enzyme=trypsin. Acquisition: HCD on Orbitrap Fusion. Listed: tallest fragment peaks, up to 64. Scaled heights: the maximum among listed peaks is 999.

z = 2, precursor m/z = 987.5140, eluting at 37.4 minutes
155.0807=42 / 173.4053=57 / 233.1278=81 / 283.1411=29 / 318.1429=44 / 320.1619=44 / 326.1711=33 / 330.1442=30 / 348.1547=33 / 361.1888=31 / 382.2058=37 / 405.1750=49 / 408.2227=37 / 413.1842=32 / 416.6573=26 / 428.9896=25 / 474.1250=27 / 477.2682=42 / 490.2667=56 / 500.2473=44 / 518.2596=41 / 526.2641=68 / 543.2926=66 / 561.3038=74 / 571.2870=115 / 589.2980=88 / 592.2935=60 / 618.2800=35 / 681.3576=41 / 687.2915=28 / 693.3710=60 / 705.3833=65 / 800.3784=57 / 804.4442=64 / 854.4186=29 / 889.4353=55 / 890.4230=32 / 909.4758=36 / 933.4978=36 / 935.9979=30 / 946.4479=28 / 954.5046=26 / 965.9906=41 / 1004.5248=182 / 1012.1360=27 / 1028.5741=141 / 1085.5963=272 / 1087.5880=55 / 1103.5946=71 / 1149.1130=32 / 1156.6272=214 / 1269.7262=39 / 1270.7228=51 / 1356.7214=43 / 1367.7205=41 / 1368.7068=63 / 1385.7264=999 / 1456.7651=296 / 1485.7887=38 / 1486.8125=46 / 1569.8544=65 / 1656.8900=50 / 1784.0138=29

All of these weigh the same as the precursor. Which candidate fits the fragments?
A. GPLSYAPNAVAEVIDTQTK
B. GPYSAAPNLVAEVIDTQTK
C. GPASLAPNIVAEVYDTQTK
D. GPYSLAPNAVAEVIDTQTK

The answer is D. How many b and y ions match? 14 for A, 12 for B, 4 for C and 18 for D.

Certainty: 99%
Fragment matches:
- b2, 155.0807
- int(APN), 283.1411
- b3, 318.1429
- int(PYS-H2O), 330.1442
- int(PYS), 348.1547
- int(PNAV), 382.2058
- b4, 405.1750
- y4, 477.2682
- a5, 490.2667
- b5-H2O, 500.2473
- b5, 518.2596
- y10-H2O 2+, 543.2926
- a6, 561.3038
- b6-H2O, 571.2870
- b6, 589.2980
- y5, 592.2935
- y13 2+, 693.3710
- y6, 705.3833
- b8, 800.3784
- y7, 804.4442
- b9-NH3, 854.4186
- y8, 933.4978
- y9, 1004.5248
- y10-H2O, 1085.5963
- y10, 1103.5946
- y11-H2O, 1156.6272
- y13-H2O, 1367.7205
- y13-NH3, 1368.7068
- y13, 1385.7264
- y14, 1456.7651
- y15, 1569.8544
- y16, 1656.8900